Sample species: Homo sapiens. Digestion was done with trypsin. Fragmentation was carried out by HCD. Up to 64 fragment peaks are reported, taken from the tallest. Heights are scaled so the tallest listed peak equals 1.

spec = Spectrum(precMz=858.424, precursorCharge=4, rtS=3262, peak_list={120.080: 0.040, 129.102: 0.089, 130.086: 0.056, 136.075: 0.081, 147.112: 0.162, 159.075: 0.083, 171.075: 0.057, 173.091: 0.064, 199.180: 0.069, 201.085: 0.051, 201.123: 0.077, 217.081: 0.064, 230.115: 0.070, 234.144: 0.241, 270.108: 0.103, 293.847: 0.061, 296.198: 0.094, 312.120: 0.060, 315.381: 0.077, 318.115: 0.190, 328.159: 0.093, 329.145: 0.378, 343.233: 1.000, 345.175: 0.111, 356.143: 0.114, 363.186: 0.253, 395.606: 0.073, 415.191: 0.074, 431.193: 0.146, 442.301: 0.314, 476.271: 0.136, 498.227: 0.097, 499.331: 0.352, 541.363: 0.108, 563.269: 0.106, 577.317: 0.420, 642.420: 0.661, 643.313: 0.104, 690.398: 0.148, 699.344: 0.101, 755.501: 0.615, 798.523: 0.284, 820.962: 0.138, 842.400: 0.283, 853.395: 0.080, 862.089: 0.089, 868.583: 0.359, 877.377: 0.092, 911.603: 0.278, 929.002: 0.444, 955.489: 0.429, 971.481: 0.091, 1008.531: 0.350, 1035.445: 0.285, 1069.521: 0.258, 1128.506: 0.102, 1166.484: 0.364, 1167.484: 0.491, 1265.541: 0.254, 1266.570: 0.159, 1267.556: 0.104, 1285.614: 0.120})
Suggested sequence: RAEQIEDINNTGTESASEEGDDSLLITVVPVK at M+1 - tentative, 50%; else RAEQIEDINN(deam)TGTESASEEGDDSLLITVVPVK - doubtful, 35%
The 1 Da shift has two readings: isotope or deamidation.
Protein's organism: Homo sapiens
Ion assignments (best match): 129.10 y1-H2O; 130.09 y1-NH3; 147.11 y1; 296.20 VVP internal; 329.15 AEQ internal; 343.23 y3; 442.30 y4; 541.36 y5; 642.42 y6; 755.50 y7; 842.40 b7; 868.58 y8; 955.49 b8; 1069.52 b9